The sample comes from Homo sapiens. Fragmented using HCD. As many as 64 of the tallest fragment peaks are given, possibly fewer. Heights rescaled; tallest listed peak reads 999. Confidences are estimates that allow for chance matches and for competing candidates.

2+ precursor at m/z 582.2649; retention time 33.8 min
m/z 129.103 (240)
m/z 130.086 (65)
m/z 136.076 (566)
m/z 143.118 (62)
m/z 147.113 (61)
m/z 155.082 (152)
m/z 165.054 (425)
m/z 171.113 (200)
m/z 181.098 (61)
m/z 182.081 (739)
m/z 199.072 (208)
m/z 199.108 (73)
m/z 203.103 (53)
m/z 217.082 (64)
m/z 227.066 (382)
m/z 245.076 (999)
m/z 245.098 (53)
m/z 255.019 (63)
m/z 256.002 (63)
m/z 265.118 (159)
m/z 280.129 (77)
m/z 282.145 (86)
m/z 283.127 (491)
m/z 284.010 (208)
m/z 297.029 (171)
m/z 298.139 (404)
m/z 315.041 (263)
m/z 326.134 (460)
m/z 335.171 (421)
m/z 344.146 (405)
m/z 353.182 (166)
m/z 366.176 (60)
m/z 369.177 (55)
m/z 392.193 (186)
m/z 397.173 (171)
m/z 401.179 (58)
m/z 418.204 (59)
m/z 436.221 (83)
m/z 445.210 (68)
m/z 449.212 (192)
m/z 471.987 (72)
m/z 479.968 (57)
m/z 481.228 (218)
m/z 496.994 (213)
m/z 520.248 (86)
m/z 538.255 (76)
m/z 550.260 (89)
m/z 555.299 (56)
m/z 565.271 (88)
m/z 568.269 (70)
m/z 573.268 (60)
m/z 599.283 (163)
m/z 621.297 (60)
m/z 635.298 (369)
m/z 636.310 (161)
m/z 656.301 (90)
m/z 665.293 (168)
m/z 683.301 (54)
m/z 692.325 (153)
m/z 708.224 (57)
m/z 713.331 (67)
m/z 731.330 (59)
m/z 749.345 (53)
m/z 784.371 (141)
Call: EDVAGGPGPTTY [99%]
Molecular formula: C50H74N12O20 | Error: +0.9 ppm | Bonds covered: 9 of 11 | Taxon: Homo sapiens | Precursor neutral mass: 1162.515 Da
Fragment ions: y1 182.081; y2 283.127; y4 481.228; y5 538.255; y6 635.298; y7 692.325; y8 749.345; b2 245.076; b3 344.146; b8 683.301; y2-H2O 265.118; y8-H2O 731.330; b2-H2O 227.066; b3-H2O 326.134; b4-H2O 397.173; b8-H2O 665.293; a2 217.082; internal VA-CO 143.118; internal GP 155.082; internal VA 171.113; internal PT-H2O 181.098; internal PT 199.108; internal TT 203.103; internal PGPT 353.182; immonium Y 136.076